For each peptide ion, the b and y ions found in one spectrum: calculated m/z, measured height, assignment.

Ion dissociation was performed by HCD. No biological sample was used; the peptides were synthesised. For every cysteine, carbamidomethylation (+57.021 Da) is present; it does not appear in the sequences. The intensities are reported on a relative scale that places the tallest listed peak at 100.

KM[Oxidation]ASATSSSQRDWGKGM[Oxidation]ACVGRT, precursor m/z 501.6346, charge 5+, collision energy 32
120.0655	11	y1
217.6070	2	b4^2
276.1376	4	b2
276.1666	2	y2
296.6472	4	y5^2
303.6494	5	b6^2
333.1881	45	y3
347.1747	7	b3
405.6835	2	y7^2
432.2565	41	y4
434.2068	26	b4
498.2267	18	b10^2
505.2439	62	b5
526.7524	5	y10^2
546.5927	9	y14^3
575.6033	56	y15^3
576.2773	29	b11^2
592.2872	22	y5
604.6140	88	y16^3
606.2916	14	b6
619.7921	17	y11^2
633.6247	100	y17^3
663.3243	22	y6
667.3073	15	y18^3
677.3055	7	y12^2
755.3561	3	y13^2
810.3597	3	y7
867.3812	9	y8

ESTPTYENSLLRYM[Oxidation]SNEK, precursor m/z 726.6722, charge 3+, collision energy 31
147.1128	20	y1
217.0819	10	b2
276.1554	3	y2
477.2303	10	y4
528.7607	2	y8^2
624.2657	3	y5
628.8188	4	y10^2
685.8403	22	y11^2
750.3616	49	y12^2
787.3291	3	y6
831.8932	68	y13^2
882.4171	62	y14^2
930.9435	100	y15^2
943.4302	6	y7
981.4673	14	y16^2

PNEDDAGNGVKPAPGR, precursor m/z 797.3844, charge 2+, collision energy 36
175.1190	4	y1
212.1030	29	b2
329.1932	29	y3
341.1456	17	b3
456.1725	12	b4
497.2831	100	y5
571.1995	14	b5
625.3780	30	y6
748.8580	4	y15^2
781.4679	23	y8
952.5323	30	y10
1023.5694	22	y11
1138.5963	13	y12
1253.6233	12	y13
1382.6659	12	y14
1496.7089	4	y15

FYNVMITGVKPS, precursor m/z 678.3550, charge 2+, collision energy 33
203.1026	96	y2
311.1390	70	b2
331.1976	78	y3
425.1819	100	b3
430.2660	5	y4
487.2875	18	y5
524.2504	24	b4
588.3351	43	y6
655.2908	8	b5
701.4192	33	y7
768.3749	3	b6
832.4597	55	y8
926.4440	3	b8
931.5281	16	y9
1025.5125	1	b9
1045.5710	33	y10
1208.6344	4	y11